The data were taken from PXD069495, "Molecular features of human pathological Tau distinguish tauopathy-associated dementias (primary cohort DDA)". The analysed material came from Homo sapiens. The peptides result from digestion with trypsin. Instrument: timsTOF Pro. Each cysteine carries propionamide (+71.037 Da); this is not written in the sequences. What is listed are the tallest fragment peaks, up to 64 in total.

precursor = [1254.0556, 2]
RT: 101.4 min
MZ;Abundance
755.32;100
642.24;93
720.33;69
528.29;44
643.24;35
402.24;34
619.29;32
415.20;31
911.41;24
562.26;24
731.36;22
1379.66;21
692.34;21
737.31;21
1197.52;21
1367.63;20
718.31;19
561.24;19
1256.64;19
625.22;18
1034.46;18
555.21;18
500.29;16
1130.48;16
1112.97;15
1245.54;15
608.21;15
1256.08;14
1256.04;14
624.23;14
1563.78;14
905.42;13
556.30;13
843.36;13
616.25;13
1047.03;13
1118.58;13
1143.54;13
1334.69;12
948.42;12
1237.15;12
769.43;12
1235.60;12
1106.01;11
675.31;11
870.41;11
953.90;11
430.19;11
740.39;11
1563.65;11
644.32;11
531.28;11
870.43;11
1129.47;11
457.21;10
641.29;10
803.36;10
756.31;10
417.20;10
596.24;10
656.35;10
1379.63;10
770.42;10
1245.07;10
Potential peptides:
- DIWFGTPEGEFVSMGVISDGNSY, probability 90%
Mods: none | Calculated monoisotopic mass: 2506.0999 Da | Precursor error: -1.3 ppm | Share of listed intensity explained: 41% | Bonds covered: 9 of 22 | From protein: Malate dehydrogenase, cytoplasmic (MDH1, P40925) | Taxon: Homo sapiens
Assignments: y7 (755.32), y6 (642.24), b6 (720.33), b5 (619.29), b3 (415.20), y9 (911.41), b4 (562.26), a6 (692.34), y7-18 (737.31), y6-17 (625.22), y5 (555.21), p-17^2 (1245.54), y6-18 (624.23), y11 (1129.47), p-18^2 (1245.07)